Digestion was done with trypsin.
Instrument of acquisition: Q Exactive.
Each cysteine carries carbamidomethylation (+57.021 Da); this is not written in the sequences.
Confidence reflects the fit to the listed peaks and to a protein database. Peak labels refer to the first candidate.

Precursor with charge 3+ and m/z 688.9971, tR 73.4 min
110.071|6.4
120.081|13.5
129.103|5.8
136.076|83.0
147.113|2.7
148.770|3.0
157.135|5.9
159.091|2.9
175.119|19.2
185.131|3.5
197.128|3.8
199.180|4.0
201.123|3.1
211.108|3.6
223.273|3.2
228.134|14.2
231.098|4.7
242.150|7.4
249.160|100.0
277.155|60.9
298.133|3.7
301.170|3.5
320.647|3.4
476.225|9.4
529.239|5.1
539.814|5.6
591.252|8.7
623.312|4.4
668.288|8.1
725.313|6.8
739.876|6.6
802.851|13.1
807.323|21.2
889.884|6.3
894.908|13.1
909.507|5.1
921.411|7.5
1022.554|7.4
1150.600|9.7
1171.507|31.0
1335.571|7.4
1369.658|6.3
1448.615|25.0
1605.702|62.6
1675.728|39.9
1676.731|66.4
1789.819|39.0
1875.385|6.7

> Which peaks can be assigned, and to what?
immonium H 110.071
immonium Y 136.076
immonium W 159.091
y1 175.119
int. AGV 228.134
int. IAG 242.150
a2 249.160
b2 277.155
y3 476.225
y8 2+ 529.239
y4 591.252
y14 2+ 802.851
y6 807.323
y16 2+ 894.908
y10 1171.507
y12 1448.615
y15 1675.728
y15 13C 1676.731

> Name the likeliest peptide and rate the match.
YLIAGVNYGGHITDDWDR (confidence 99%)

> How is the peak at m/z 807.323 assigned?
It is y6 at m/z 807.323: the last 6 residues (TDDWDR), charge 1+.

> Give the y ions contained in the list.
y1, y3, y4, y6, y8, y10, y12, y14, y15 and y16.

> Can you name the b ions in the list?
b2.